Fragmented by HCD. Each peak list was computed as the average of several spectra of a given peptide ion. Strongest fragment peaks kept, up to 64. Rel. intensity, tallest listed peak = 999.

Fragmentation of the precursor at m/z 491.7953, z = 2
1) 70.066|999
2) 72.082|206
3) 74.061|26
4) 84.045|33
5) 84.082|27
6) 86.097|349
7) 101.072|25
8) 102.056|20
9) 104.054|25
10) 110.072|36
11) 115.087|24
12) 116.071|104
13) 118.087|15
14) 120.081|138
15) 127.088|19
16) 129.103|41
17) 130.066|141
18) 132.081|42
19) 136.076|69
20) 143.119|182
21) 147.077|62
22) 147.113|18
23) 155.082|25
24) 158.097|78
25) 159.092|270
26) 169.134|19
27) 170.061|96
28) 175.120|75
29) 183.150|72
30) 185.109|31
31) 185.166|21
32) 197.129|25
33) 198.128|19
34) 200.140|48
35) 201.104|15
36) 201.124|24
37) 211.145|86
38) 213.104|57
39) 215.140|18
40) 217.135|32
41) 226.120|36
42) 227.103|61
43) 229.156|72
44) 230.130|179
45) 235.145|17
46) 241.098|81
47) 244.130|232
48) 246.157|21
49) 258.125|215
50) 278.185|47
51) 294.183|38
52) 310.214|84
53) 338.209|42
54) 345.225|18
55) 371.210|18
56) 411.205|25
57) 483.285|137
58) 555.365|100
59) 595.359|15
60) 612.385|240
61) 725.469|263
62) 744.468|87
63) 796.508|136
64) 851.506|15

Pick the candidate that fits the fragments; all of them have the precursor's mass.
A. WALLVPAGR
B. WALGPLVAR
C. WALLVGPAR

B fits best. Compare the matched b and y ions: 6 for A, 10 for B and 7 for C.

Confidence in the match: 0.99
Fragment ions: 70.066 = Imm-P | 86.097 = Imm-L/I | 159.092 = Imm-W | 725.469 = y7 | 612.385 = y6 | 258.125 = b2 | 72.082 = Imm-V | 230.130 = a2 | 483.285 = precursor-NH3^2+ | 796.508 = y8 | 555.365 = y5 | 211.145 = internal-PL | 310.214 = internal-PLV | 175.120 = y1 | 183.150 = internal-PL-CO | 278.185 = y5^2+ | 155.082 = internal-GP | 246.157 = y2 | 127.088 = internal-GP-CO | 345.225 = y3 | 371.210 = b3 | 595.359 = y6-NH3